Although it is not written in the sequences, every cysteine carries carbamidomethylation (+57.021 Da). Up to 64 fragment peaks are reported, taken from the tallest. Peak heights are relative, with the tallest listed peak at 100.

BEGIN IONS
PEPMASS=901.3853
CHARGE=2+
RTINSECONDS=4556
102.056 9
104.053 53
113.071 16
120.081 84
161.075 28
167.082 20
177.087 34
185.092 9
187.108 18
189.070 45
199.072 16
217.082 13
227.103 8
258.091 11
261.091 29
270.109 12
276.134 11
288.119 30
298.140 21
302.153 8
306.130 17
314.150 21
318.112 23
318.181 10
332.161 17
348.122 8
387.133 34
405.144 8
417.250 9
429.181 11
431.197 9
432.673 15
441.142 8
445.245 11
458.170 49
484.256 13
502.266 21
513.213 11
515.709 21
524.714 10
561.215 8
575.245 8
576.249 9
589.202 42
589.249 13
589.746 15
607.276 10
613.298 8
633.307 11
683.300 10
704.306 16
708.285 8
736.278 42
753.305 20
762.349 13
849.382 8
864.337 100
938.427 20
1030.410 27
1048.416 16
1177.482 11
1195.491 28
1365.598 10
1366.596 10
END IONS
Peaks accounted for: y2 = 177.087, y3 = 306.130, y6 = 607.276, y9 = 938.427, b2 = 258.091, b3 = 387.133, b4 = 458.170, b6 = 736.278, b7 = 864.337, b9 = 1048.416, b10 = 1195.491, b12 = 1365.598, y3-H2O = 288.119, b9-H2O = 1030.410, b10-H2O = 1177.482, a6 = 708.285, int(GM-CO) = 161.075, int(PS-H2O) = 167.082, int(PS) = 185.092, int(GM) = 189.070, int(ES-H2O) = 199.072, int(ES) = 217.082, int(PE) = 227.103, int(ME) = 261.091, int(FQ) = 276.134, int(PEA) = 298.140, int(LGM) = 302.153, int(PSF-H2O) = 314.150, int(GME) = 318.112, int(FLG) = 318.181, int(PSF) = 332.161, int(MES) = 348.122, int(GMES) = 405.144, int(PEAM) = 429.181, int(LGME) = 431.197, int(PSFL) = 445.245, int(PSFLG) = 502.266, int(PEAMF) = 576.249, int(PSFLGM) = 633.307, int(PEAMFQ) = 704.306, imm. E = 102.056, imm. M = 104.053, imm. F = 120.081, b12 isotope = 1366.596
Possible sequences: {"CPEAMFQPSFLGMESA": "99%"}
Modified residues: only the fixed ones; Elemental formula: C78H116N18O25S3; Error: +2.2 ppm; Cleavages seen: 10 of 15; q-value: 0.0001; Observed mass: 1800.756 Da; Termini: one end was not made by the enzyme

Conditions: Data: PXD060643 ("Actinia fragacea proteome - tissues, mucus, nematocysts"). Taxonomy: Actinia fragacea. The digest was prepared with trypsin. The measurements used Q Exactive HF as the mass spectrometer and HCD for fragmentation.